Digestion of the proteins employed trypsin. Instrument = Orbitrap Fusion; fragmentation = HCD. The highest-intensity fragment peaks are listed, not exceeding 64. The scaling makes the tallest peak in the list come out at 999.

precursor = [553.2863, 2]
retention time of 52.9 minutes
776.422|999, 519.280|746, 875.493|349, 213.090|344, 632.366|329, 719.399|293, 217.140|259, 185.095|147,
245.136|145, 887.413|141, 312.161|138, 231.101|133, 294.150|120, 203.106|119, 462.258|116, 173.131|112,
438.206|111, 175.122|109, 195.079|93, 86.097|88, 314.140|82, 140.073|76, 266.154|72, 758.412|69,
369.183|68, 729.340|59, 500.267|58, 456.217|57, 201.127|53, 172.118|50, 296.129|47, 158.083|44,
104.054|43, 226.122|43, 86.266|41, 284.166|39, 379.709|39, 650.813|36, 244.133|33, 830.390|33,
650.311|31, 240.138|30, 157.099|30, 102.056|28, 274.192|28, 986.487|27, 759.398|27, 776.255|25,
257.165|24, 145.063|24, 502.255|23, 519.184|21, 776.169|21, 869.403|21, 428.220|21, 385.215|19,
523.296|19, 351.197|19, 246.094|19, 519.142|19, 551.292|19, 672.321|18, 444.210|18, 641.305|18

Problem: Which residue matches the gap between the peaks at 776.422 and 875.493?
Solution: The two peaks differ by 99.071; this matches valine (V), residue mass 99.068.

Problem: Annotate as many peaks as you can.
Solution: y8 at 776.42; y5 at 519.28; y9 at 875.49; b2-H2O at 213.09; y6 at 632.37; y7 at 719.40; b3-H2O at 312.16; b2 at 231.10; a2 at 203.11; y4 at 462.26; internal-TV-CO at 173.13; y1 at 175.12; imm. L/I at 86.10; y8-H2O at 758.41; b4-H2O at 369.18; b5-H2O at 456.22; internal-TV at 201.13; imm. M at 104.05; internal-VGS-H2O at 226.12; y8-H2O²⁺ at 379.71; internal-VGS at 244.13; internal-VG at 157.10; a1 at 102.06; y2 at 274.19; y8-NH3 at 759.40; y2-NH3 at 257.17; internal-GS at 145.06; y5-NH3 at 502.26; y7-H2O²⁺ at 351.20; internal-GGM at 246.09

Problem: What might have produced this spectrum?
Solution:
1) ETVGSLGGMVR: confident, 99%

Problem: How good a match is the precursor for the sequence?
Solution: -1.5 ppm, based on a calculated m/z of 553.2871.

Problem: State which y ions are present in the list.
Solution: y1, y2, y4, y5, y6, y7, y8 and y9.

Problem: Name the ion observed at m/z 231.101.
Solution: The ion observed at m/z 231.101 is b2. It represents the first 2 residues (ET), charge 1+.